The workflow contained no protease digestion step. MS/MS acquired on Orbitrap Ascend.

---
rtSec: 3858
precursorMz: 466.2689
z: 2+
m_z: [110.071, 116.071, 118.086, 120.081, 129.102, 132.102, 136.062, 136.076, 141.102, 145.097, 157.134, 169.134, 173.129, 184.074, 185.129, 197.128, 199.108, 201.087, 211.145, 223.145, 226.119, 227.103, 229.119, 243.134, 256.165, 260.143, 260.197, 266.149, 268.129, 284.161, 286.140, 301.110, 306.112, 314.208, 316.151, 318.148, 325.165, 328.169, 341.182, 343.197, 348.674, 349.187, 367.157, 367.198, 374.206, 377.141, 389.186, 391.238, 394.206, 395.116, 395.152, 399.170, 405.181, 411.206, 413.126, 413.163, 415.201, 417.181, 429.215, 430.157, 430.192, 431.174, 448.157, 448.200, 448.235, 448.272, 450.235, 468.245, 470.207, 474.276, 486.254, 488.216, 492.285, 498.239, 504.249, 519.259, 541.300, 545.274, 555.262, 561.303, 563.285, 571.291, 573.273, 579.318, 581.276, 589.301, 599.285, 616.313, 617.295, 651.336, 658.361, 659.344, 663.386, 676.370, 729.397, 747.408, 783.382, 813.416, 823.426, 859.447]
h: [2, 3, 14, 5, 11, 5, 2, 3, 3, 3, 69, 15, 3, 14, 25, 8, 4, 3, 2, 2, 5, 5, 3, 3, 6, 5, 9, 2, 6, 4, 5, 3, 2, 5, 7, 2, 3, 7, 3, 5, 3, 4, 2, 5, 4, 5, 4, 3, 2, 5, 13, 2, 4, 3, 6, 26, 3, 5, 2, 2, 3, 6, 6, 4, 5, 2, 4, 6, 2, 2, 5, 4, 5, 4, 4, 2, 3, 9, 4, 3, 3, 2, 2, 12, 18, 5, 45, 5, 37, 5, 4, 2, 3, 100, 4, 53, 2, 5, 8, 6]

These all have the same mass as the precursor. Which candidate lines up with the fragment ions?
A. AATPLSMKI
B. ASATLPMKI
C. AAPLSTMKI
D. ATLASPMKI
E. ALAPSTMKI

E

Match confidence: 99%
Ions assigned: 676.370 y6; 157.134 a2; 747.408 y7; 185.129 b2; 579.318 y5; 545.274 PSTMK internal; 260.197 y2; 256.165 b3; 268.129 PST-H2O internal; 492.285 y4; 132.102 y1; 286.140 PST internal; 417.181 PSTM internal; 658.361 y6-H2O; 374.206 y7++; 729.397 y7-H2O; 391.238 y3; 541.300 b6; 561.303 y5-H2O; 659.344 y6-NH3; 474.276 y4-H2O
Likely co-fragmented peptide: MPVSTTPVV (2+), giving 118.086 y1; 314.208 y3; 328.169 b3; 415.201 b4; 617.295 b6; 813.416 b8